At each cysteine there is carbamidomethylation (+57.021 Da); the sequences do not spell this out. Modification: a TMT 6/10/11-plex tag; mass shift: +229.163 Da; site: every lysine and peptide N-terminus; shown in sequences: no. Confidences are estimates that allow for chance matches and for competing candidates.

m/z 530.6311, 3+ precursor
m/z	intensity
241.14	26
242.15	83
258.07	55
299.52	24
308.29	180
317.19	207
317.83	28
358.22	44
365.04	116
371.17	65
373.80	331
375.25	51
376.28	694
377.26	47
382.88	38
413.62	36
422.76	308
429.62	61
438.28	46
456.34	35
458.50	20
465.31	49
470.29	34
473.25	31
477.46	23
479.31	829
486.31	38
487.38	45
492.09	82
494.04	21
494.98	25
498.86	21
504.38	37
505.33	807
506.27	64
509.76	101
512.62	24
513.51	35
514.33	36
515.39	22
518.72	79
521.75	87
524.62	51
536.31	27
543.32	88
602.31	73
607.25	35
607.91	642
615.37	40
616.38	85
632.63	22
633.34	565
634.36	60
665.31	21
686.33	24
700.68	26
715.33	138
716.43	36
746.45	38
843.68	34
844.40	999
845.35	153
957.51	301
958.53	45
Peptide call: NEELEIQEK
ID confidence: 0.99
Competing matches: none close
PTMs: only the fixed ones; Bonds covered: 7 of 8; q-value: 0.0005; Protein match: Claspin (CLSPN, Q9HAW4); Residues: 404-412; Protein's organism: Homo sapiens
What each peak is: 317.19 [y3²⁺] | 365.04 [y4-H2O²⁺ or y4-NH3²⁺] | 373.80 [y4²⁺] | 376.28 [y1] | 377.26 [y1 13C] | 422.76 [b5²⁺] | 438.28 [y5²⁺] | 473.25 [b2] | 479.31 [b6²⁺] | 494.98 [y6²⁺] | 505.33 [y2] | 506.27 [y2 13C] | 543.32 [b7²⁺] | 602.31 [b3] | 607.91 [b8²⁺] | 616.38 [y3-NH3] | 633.34 [y3] | 634.36 [y3 13C] | 715.33 [b4] | 716.43 [b4 13C] | 746.45 [y4] | 844.40 [b5] | 845.35 [b5 13C] | 957.51 [b6] | 958.53 [b6 13C]

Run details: This one is from Homo sapiens. The sample: run type: fraction series; strain: Jurkat; material: cells; health: T-cell acute lymphoblastic leukemia cell line; time: 4 hours; tmt channels: vehicle (DMSO) x3, ALV1 1 µM, ALV2 1 µM; fraction: 2. Proteins were proteolysed with trypsin. Instrument: Orbitrap Fusion Lumos, CID. Fragment m/z values are accurate only to about 0.5.